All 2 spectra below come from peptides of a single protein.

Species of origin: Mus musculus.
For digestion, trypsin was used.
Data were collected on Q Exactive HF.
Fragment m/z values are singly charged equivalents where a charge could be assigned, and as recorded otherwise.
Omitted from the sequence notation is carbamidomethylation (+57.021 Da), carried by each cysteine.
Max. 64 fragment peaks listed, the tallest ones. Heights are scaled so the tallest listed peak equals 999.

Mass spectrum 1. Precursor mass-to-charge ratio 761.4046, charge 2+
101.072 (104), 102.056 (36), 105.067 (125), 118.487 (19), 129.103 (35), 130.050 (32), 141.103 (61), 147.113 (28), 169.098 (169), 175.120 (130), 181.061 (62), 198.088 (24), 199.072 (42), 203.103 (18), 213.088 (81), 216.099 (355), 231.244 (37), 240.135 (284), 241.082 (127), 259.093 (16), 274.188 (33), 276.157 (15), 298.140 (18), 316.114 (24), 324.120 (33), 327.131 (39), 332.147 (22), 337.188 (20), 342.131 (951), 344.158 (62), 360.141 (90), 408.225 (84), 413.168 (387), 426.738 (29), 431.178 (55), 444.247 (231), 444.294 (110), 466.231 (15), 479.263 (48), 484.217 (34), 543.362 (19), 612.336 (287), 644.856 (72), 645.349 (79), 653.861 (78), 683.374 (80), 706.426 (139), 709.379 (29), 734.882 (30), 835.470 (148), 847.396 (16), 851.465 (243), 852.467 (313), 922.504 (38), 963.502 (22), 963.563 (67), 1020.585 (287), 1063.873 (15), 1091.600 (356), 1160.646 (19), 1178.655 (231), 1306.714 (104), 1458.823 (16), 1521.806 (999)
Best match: SQQSAGKEYVGIVR 99%
Peak labels: 175.120 -> y1 +R, 274.188 -> y2 +V, 444.294 -> y4 +GI, 543.362 -> y5 +V, 706.426 -> y6 +Y, 835.470 -> y7 +E, 963.563 -> y8 +K, 1020.585 -> y9 +G, 1178.655 -> y11 +SA, 1306.714 -> y12 +Q, 653.861 -> y12²⁺, 216.099 -> b2 +SQ, 344.158 -> b3 +Q, 1160.646 -> y11-H2O, 644.856 -> y12-H2O²⁺, 645.349 -> y12-NH3²⁺, 709.379 -> y13-NH3²⁺, 198.088 -> b2-H2O, 199.072 -> b2-NH3, 327.131 -> b3-NH3, 484.217 -> b5-H2O, 1521.806 -> parent, 101.072 -> immonium Q, 102.056 -> immonium E

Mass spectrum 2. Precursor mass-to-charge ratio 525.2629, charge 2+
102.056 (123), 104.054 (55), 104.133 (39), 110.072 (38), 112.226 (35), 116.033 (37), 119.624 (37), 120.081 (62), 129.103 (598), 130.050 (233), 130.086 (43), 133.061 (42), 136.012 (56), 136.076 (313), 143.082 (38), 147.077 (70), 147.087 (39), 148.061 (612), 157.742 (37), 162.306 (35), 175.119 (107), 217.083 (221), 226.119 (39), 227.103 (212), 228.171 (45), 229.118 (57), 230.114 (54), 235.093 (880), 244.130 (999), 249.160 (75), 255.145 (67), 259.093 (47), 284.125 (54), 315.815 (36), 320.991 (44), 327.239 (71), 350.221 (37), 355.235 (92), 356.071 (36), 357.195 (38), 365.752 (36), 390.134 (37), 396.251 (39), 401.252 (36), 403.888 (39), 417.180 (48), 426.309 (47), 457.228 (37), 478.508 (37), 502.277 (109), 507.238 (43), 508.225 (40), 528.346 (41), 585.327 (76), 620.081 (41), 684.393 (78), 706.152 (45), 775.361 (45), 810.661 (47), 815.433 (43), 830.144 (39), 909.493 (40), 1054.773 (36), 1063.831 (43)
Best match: VKVVEEMSE 99%
Peak labels: 148.061 -> y1 +E, 235.093 -> y2 +S, 228.171 -> b2 +VK, 327.239 -> b3 +V, 426.309 -> b4 +V, 684.393 -> b6 +EE, 815.433 -> b7 +M, 130.050 -> y1-H2O, 217.083 -> y2-H2O, 390.134 -> int EEM, 457.228 -> int VVEE, 102.056 -> immonium E, 104.054 -> immonium M

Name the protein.
H/ACA ribonucleoprotein complex subunit DKC1 (Dkc1, Q9ESX5).

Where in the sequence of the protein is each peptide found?
SQQSAGKEYVGIVR (145-158), VKVVEEMSE (501-509).

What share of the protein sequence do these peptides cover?
Coverage by residue: 23 of 509 (5%).